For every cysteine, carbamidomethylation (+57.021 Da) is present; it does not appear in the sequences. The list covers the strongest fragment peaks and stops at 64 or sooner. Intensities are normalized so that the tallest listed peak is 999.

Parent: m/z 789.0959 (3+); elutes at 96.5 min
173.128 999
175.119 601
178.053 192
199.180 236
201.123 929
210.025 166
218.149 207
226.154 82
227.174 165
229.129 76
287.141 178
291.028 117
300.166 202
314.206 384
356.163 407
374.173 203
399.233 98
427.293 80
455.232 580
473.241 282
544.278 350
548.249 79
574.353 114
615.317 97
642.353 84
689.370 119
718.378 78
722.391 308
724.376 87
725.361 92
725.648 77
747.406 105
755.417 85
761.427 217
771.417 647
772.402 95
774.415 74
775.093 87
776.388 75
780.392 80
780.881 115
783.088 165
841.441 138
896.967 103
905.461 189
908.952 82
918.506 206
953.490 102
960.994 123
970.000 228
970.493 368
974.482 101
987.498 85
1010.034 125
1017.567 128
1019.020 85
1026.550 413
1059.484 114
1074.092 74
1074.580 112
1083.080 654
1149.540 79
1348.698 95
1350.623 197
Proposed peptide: unassigned

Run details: Species listed for the study: Homo sapiens and Mus musculus. enzyme=trypsin. What were the spectra measured on? Q Exactive.